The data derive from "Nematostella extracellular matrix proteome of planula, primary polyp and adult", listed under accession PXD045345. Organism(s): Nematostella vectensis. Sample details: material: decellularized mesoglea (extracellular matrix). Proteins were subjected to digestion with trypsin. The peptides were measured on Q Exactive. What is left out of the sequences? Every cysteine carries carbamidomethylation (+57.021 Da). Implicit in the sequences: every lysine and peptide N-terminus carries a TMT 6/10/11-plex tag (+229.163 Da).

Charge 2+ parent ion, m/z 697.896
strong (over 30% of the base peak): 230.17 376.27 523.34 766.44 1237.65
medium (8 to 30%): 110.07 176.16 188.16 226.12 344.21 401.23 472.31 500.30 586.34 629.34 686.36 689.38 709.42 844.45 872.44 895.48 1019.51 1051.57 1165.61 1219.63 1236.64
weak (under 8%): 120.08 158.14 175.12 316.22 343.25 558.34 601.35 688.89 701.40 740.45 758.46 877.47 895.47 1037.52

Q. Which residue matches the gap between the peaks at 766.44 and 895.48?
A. A residue mass of 129.04, that of glutamate (E), matches the observed gap of 129.04.

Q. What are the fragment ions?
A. 376.27 y1 +K, 523.34 y2 +F, 709.42 y3 +W, 766.44 y4 +G, 895.48 y5 +E, 1051.57 y7 +GV, 344.21 b1 +N, 401.23 b2 +G, 500.30 b3 +V, 629.34 b4 +E, 686.36 b5 +G, 872.44 b6 +W, 1019.51 b7 +F, 877.47 y5-H2O, 316.22 a1, 472.31 a3, 601.35 a4, 844.45 a6, 688.89 parent-H2O++, 689.38 parent-NH3++, 120.08 F immonium, 230.17 intact tag

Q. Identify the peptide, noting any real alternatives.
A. NGVEGWFK
Confidence: 99%

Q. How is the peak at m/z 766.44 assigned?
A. The peak at m/z 766.44 is assigned to y4, which represents the last 4 residues (GWFK), charge 1+.

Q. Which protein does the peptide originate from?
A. protein kinase C (NEMVEDRAFT_v1g93932, A7RUL8), residues 163 to 170.

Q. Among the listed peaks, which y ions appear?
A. y1, y2, y3, y4, y5 and y7.